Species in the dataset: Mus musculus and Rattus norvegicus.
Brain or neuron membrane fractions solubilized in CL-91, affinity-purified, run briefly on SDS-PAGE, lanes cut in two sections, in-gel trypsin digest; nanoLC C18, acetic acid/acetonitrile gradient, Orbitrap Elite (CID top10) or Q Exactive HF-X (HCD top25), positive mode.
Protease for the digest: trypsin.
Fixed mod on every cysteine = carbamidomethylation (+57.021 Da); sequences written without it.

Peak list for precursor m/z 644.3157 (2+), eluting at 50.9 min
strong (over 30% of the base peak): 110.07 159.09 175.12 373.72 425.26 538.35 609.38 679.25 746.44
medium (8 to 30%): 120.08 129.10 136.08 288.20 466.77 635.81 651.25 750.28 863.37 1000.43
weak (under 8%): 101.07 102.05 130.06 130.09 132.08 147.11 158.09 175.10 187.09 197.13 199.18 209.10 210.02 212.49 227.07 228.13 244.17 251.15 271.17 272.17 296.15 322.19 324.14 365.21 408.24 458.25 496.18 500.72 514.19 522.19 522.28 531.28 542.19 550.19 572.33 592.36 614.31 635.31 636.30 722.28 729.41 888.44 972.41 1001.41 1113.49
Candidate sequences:
* [-17.0265]-QDEWHALHLR, almost certain, 99%
Formula: C58H82N18O16
Precursor error: +1.0 ppm
Share of listed intensity explained: 87%
Bonds covered: 8 of 9
Organism: Mus musculus
Observed mass: 1286.617 Da
Residues the ladder does not order: Q1-D2
Fragment ions: y1 +R (175.12); y2 +L (288.20); y3 +H (425.26); y4 +L (538.35); y5 +A (609.38); y6 +H (746.44); y6^2+ (373.72); y7^2+ +W (466.77); y8^2+ +E (531.28); b2 +[-17.0265]-QD (227.07); b4 +EW (542.19); b5 +H (679.25); b6 +A (750.28); b7 +L (863.37); b8 +H (1000.43); b8^2+ (500.72); y1-NH3 (158.09); y2-NH3 (271.17); y3-NH3 (408.24); y5-NH3 (592.36); y6-NH3^2+ (365.21); y7-NH3^2+ (458.25); y8-H2O^2+ (522.28); a4 (514.19); a5 (651.25); a6 (722.28); precursor-H2O^2+ (635.31); internal HA (209.10); internal LH (251.15); internal WH-CO (296.15); internal HAL (322.19); internal WH (324.14); immonium Q (101.07); immonium E (102.05); immonium H (110.07); immonium W (159.09); precursor-H2O^2+ isotope (635.81)